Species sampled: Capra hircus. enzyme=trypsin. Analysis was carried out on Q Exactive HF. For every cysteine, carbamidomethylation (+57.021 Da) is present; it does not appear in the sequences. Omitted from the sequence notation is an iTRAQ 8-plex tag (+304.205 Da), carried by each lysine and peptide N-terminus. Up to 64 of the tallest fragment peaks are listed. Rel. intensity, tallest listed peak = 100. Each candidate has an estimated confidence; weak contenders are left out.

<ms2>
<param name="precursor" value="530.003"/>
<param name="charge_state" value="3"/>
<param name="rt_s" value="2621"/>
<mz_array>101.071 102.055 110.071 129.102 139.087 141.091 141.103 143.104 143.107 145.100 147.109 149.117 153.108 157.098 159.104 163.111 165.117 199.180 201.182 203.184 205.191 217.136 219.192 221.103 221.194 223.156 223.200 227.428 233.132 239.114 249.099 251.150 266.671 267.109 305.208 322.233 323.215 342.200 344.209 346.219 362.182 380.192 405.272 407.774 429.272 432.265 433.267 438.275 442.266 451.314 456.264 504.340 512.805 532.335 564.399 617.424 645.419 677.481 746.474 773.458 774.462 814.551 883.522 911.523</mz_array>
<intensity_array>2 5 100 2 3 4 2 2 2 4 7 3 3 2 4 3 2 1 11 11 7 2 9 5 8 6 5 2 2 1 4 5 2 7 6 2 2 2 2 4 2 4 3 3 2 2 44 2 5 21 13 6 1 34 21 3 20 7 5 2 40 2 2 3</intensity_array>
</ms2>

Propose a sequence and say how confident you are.
QVLEHLLK - high, 99%

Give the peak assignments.
451.31: y(1) +K; 564.40: y(2) +L; 677.48: y(3) +L; 407.77: y(4)^2 +H; 433.27: b(1) +Q; 532.34: b(2) +V; 645.42: b(3) +L; 774.46: b(4) +E; 911.52: b(5) +H; 456.26: b(5)^2; 512.81: b(6)^2 +L; 405.27: a(1); 504.34: a(2); 617.42: a(3); 883.52: a(5); 223.16: int(HL-28); 239.11: int(EH-28); 249.10: int(EH-18); 251.15: int(HL); 267.11: int(EH); 342.20: int(VLE); 362.18: int(LEH-18); 380.19: int(LEH); 101.07: Imm-Q; 102.06: Imm-E; 110.07: Imm-H

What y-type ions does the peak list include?
y1, y2, y3 and y4.

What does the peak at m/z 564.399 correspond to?
Peak m/z 564.399 -> y(2): the last 2 residues (LK), charge 1+.